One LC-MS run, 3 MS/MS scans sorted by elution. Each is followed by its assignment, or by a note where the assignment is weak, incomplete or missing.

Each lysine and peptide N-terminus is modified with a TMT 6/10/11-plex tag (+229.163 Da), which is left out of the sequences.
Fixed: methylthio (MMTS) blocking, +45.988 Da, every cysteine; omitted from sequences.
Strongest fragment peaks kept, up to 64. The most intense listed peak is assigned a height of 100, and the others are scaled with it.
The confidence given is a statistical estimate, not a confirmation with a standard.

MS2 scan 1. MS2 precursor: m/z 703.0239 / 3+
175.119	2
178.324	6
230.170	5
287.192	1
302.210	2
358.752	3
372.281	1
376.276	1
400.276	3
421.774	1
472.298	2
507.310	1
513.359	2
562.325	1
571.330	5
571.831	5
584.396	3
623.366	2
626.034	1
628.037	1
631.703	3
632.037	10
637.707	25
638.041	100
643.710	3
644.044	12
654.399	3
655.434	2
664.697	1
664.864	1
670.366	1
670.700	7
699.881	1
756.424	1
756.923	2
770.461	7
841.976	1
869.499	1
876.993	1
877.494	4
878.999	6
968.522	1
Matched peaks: 175.119 -> y1; 302.210 -> y3(2+); 358.752 -> y4(2+); 287.192 -> b1; 400.276 -> b2; 513.359 -> b3; 584.396 -> b4; 655.434 -> b5; 770.461 -> b6; 421.774 -> y6-H3PO4(2+); 472.298 -> y7-H3PO4(2+); 968.522 -> b8-H3PO4; 372.281 -> a2; 670.366 -> precursor-H3PO4(3+); 230.170 -> intact tag
Ranking: {"GILAADES[+79.9663]TGS[+79.9663]IAKR": "leaning, 80%", "GILAADES[+79.9663]T[+79.9663]GSIAKR": "doubtful, 5%"}
Too few site-determining ions to place the modification firmly.

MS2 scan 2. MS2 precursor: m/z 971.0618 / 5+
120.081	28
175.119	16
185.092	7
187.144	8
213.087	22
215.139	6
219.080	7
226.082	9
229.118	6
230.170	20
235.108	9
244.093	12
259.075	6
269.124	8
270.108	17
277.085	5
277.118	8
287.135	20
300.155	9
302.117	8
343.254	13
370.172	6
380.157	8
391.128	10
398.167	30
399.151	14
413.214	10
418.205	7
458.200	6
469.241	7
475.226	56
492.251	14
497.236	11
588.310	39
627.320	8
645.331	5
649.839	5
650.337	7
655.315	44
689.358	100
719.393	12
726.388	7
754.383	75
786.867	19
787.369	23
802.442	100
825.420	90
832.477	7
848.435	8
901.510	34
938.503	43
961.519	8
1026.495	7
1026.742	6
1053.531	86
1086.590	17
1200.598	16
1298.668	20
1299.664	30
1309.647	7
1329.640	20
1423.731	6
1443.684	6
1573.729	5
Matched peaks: 175.119 -> y1; 418.205 -> y3; 475.226 -> y4; 588.310 -> y5; 689.358 -> y6; 802.442 -> y7; 901.510 -> y8; 1086.590 -> y10; 1298.668 -> y12; 649.839 -> y12(2+); 343.254 -> b1; 492.251 -> b2; 655.315 -> b3; 754.383 -> b4; 825.420 -> b5; 938.503 -> b6; 1053.531 -> b7; 1200.598 -> b8; 1329.640 -> b9; 1443.684 -> b10; 287.135 -> y2-NH3; 458.200 -> y4-NH3; 627.320 -> a3; 726.388 -> a4; 185.092 -> internal PD-CO; 187.144 -> internal IT-CO; 213.087 -> internal PD; 215.139 -> internal IT; 219.080 -> internal M[+15.9949]A; 226.082 -> internal EN-H2O; 229.118 -> internal LD; 244.093 -> internal EN; 259.075 -> internal EM[+15.9949]-H2O; 270.108 -> internal PDG; 277.085 -> internal EM[+15.9949]; 277.118 -> internal FE; 300.155 -> internal ALD; 391.128 -> internal NEM[+15.9949]; 398.167 -> internal PDGQ; 497.236 -> internal PDGQV; 120.081 -> Imm-F; 230.170 -> intact tag; 650.337 -> y12(2+) iso1; 1299.664 -> y12 iso1
Ranking: {"LCYVALDFENEM[+15.9949]ATAASSSSLEKS[+79.9663]YELPDGQVITIGNER": "doubtful, 15%", "LCYVALDFENEM[+15.9949]ATAAS[+79.9663]SSSLEKSYELPDGQVITIGNER": "doubtful, 15%", "LCYVALDFENEM[+15.9949]ATAASS[+79.9663]SSLEKSYELPDGQVITIGNER": "doubtful, 15%", "LCYVALDFENEM[+15.9949]ATAASSS[+79.9663]SLEKSYELPDGQVITIGNER": "doubtful, 15%"}
Too few site-determining ions to place the modification firmly.

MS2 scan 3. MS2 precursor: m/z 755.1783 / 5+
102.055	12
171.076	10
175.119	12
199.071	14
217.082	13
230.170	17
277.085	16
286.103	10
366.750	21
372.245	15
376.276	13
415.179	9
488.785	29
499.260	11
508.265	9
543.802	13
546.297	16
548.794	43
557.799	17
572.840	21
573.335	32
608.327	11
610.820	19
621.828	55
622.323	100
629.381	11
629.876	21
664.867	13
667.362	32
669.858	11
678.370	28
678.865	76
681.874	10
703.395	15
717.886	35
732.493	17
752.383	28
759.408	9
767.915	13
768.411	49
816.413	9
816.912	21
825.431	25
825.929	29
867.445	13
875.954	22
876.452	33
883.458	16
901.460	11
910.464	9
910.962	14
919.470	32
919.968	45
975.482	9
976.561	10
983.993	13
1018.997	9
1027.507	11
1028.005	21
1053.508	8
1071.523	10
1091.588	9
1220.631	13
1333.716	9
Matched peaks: 175.119 -> y1; 732.493 -> y4; 366.750 -> y4(2+); 976.561 -> y6; 488.785 -> y6(2+); 1091.588 -> y7; 546.297 -> y7(2+); 1220.631 -> y8; 610.820 -> y8(2+); 1333.716 -> y9; 667.362 -> y9(2+); 717.886 -> y10(2+); 768.411 -> y11(2+); 825.431 -> y12(2+); 875.954 -> y13(2+); 919.470 -> y14(2+); 983.993 -> y15(2+); 1027.507 -> y16(2+); 508.265 -> b5(2+); 557.799 -> b6(2+); 621.828 -> b7(2+); 678.370 -> b8(2+); 816.413 -> b10(2+); 759.408 -> y11-H2O(2+); 816.912 -> y12-NH3(2+); 867.445 -> y13-NH3(2+); 910.962 -> y14-NH3(2+); 975.482 -> y15-NH3(2+); 1018.997 -> y16-NH3(2+); 372.245 -> b3-H3PO4(2+); 499.260 -> b5-H2O(2+); 548.794 -> b6-H2O(2+); 572.840 -> b7-H3PO4(2+); 629.381 -> b8-H3PO4(2+); 669.858 -> b8-NH3(2+); 199.071 -> internal ES-H2O; 217.082 -> internal ES; 277.085 -> internal M[+15.9949]E; 102.055 -> Imm-E; 230.170 -> intact tag; 825.929 -> y12(2+) iso1; 876.452 -> y13(2+) iso1; 919.968 -> y14(2+) iso1; 1028.005 -> y16(2+) iso1
Ranking: {"KSS[+79.9663]SSVQLM[+15.9949]ESSESTNTTIEDEDTKVR": "tentative, 50%", "KS[+79.9663]SSSVQLM[+15.9949]ESSESTNTTIEDEDTKVR": "tentative, 40%", "KSSS[+79.9663]SVQLM[+15.9949]ESSESTNTTIEDEDTKVR": "doubtful, 5%"}
Too few site-determining ions to place the modification firmly.
Organism: Mus musculus

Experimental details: The sample was obtained from Mus musculus. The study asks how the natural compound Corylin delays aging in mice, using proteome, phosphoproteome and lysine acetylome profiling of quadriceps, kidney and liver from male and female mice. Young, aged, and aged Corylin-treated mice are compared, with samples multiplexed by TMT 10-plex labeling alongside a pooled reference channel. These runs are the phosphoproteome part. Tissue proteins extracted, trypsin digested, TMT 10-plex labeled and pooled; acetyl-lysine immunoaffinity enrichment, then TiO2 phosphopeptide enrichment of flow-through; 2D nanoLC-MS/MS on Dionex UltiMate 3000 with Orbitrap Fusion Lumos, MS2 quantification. Sample conditions: strain: C57BL/6J; material: quadriceps muscle; extract: TiO2 phosphopeptide enrichment (acetyl-lysine flow-through); sex: male; mixed groups: young, aged, aged + Corylin, pooled reference. Digestion enzyme: trypsin. Instrument used: Orbitrap Fusion Lumos.